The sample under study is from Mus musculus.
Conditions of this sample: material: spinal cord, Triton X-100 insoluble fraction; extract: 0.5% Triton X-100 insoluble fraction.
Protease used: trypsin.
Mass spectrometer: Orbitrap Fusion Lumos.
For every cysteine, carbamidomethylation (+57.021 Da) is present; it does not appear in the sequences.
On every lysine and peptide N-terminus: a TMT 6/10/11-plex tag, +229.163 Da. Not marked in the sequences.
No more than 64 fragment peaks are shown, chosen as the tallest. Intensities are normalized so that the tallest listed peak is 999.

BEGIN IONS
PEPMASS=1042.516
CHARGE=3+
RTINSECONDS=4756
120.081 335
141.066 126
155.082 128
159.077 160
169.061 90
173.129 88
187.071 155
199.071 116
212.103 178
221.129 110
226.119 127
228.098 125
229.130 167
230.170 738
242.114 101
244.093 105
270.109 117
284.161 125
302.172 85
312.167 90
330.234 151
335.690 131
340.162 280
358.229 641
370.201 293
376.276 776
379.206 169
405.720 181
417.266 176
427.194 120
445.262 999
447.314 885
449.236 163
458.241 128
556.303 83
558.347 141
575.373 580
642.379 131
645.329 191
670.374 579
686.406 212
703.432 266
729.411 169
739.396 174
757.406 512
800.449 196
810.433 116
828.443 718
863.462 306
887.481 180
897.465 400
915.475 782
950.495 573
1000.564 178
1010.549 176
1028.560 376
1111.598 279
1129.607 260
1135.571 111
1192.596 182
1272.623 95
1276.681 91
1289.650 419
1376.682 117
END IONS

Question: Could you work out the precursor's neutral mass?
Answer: The m/z less the proton mass (1.00728), all multiplied by 3, is 3124.526 Da.

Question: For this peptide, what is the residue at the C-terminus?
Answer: Lysine, symbol K.

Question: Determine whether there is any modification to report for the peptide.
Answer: The answer is no.

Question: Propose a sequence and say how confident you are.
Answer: QSPQSASLTFGEGTESPGGQSCQQAK, almost certain, 99%

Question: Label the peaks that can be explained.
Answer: b2 = 445.262 | y2 = 447.314 | b7 = 915.475 | y1 = 376.276 | intact tag = 230.170 | b6 = 828.443 | b1 = 358.229 | y3 = 575.373 | b4 = 670.374 | y6 = 950.495 | b5 = 757.406 | y10 = 1289.650 | b7-H2O = 897.465 | b8 = 1028.560 | imm F = 120.081 | y5 = 863.462 | int(PGGQ) = 340.162 | b9-H2O = 1111.598 | y4 = 703.432 | b9 = 1129.607 | y4-NH3 = 686.406 | a6 = 800.449 | y10 2+ = 645.329 | y9 = 1192.596 | a7 = 887.481 | int(PGG) = 212.103 | a8 = 1000.564 | a2 = 417.266 | b8-H2O = 1010.549 | b5-H2O = 739.396 | a5 = 729.411 | int(SA) = 159.077 | int(GE) = 187.071 | a1 = 330.234 | y3-NH3 = 558.347 | a4 = 642.379 | int(PG) = 155.082 | int(PQ) = 226.119 | int(SA-H2O) = 141.066 | int(SLT-H2O) = 284.161 | int(PGGQS) = 427.194 | y11 = 1376.682 | b6-H2O = 810.433 | y8 = 1135.571 | int(GEG) = 244.093 | int(SPG) = 242.114 | y10-NH3 = 1272.623 | b10 = 1276.681 | int(GE-H2O) = 169.061 | int(SLT) = 302.172